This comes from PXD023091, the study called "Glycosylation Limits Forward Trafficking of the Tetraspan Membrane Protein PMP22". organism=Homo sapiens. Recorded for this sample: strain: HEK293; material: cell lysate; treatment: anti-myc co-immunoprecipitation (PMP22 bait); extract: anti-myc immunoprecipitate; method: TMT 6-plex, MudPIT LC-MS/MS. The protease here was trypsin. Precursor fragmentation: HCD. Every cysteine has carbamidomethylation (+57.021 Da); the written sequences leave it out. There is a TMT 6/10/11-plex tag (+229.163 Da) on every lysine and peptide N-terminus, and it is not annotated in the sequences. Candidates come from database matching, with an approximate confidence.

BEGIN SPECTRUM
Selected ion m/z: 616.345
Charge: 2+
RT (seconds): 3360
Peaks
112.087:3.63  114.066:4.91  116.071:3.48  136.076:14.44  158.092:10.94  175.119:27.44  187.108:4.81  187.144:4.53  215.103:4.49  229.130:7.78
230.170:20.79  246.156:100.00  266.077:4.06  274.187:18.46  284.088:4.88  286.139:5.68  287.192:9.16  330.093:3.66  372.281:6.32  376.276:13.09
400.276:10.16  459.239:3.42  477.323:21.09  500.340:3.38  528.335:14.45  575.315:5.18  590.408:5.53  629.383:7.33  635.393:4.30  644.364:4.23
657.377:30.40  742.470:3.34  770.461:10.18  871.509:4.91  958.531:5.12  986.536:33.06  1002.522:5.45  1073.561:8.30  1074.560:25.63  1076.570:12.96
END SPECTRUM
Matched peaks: 175.119 [y1+ +R]; 246.156 [y2+ +A]; 575.315 [y5+ +LTD]; 287.192 [b1+ +G]; 400.276 [b2+ +L]; 528.335 [b3+ +Q]; 657.377 [b4+ +E]; 770.461 [b5+ +L]; 871.509 [b6+ +T]; 986.536 [b7+ +D]; 158.092 [y1-NH3+]; 229.130 [y2-NH3+]; 372.281 [a2+]; 500.340 [a3+]; 629.383 [a4+]; 742.470 [a5+]; 112.087 [R-NH3 immonium]; 230.170 [whole tag]
Proposed peptide: GLQELTDAR
Estimated confidence: 99%
Other contenders: none close
PTMs: only the fixed ones; Calculated mass: 1230.6771 Da; Intensity explained: 63%; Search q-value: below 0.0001; Protein: IQ calmodulin-binding motif-containing protein 1 (IQCB1, Q15051); Residues: 446-454; Species: Homo sapiens; Residues the ladder does not order: none